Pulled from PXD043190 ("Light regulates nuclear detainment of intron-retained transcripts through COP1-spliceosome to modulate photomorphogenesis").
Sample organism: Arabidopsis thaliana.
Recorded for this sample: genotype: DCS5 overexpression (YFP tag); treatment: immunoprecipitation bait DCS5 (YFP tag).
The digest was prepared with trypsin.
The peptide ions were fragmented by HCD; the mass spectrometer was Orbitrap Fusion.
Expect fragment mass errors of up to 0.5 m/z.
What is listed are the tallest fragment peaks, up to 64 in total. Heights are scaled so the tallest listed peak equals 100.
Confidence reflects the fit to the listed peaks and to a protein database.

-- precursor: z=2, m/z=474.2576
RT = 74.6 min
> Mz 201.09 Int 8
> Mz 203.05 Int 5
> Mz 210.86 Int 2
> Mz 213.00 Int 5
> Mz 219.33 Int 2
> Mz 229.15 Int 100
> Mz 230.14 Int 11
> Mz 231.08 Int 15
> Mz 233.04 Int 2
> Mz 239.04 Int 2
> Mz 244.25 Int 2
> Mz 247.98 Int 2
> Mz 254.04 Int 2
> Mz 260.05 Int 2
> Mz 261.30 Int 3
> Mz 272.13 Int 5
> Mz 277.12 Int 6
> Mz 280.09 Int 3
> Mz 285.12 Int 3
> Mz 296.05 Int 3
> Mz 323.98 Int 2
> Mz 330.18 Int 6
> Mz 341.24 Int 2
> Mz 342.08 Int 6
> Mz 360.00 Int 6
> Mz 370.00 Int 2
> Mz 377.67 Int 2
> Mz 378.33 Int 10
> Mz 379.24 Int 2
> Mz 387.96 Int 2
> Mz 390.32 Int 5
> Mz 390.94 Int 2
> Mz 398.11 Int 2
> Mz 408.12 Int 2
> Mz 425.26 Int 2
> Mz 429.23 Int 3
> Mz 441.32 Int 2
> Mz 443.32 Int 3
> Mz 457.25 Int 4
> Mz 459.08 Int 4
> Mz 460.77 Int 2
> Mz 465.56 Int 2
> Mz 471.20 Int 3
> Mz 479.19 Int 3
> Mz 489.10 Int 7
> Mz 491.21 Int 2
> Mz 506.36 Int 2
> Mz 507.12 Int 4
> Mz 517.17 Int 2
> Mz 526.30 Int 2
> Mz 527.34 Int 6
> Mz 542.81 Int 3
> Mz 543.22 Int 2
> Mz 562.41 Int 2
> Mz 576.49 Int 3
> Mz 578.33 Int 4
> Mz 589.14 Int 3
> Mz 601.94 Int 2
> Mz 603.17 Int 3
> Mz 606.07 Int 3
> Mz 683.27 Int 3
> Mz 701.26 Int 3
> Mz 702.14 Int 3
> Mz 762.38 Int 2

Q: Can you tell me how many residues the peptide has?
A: 8 residues.

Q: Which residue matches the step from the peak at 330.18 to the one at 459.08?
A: A gap of 128.90 fits glutamate (E), residue mass 129.04.

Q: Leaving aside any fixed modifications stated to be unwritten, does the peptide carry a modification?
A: No, none to report.

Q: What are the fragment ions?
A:
mz,ion
342.08,y3
330.18,b3
459.08,b4
606.07,b5
201.09,a2
229.15,y2 or b2

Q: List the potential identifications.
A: VETEFLPL
Match confidence: high
Close rivals: -

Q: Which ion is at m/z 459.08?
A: The peak at m/z 459.08 is assigned to b4, which represents the first 4 residues (VETE), charge 1+.

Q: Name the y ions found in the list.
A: y3.

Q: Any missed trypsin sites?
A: It has none.